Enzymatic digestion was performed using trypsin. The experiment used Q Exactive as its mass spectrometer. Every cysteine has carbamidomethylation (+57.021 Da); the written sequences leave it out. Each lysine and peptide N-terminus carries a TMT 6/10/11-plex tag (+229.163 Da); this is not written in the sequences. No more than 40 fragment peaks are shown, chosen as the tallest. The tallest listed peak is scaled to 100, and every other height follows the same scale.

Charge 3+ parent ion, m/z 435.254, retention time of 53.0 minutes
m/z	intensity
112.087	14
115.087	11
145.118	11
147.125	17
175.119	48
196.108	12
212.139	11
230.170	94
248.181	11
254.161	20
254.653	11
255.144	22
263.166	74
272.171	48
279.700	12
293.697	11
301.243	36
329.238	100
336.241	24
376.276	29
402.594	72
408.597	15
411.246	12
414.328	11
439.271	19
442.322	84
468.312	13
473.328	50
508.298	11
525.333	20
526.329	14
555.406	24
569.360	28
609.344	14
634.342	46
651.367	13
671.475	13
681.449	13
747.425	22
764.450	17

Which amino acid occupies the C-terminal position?
Arginine, written R.

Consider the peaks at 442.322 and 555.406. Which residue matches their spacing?
Gap: 113.084 | Match: leucine or isoleucine (L/I) | Residue mass: 113.084

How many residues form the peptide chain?
Number of residues: 9.

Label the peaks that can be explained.
175.119 -> y1, 272.171 -> y2, 263.166 -> y4^2, 329.238 -> b1, 442.322 -> b2, 555.406 -> b3, 254.161 -> y2-H2O, 255.144 -> y2-NH3, 411.246 -> y3-NH3, 508.298 -> y4-NH3, 254.653 -> y4-NH3^2, 651.367 -> y6-H3PO4, 764.450 -> y7-H3PO4, 439.271 -> y8-H3PO4^2, 681.449 -> b5-H3PO4, 301.243 -> a1, 414.328 -> a2, 402.594 -> p-H3PO4^3, 112.087 -> immonium R-NH3, 230.170 -> cleaved tag

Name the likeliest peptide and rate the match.
VILGS[Phospho]PRPR (prob. 0.99)

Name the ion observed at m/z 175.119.
mz=175.119; ion=y1; description=the last residue (R), charge 1+

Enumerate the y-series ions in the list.
y1, y2 and y4.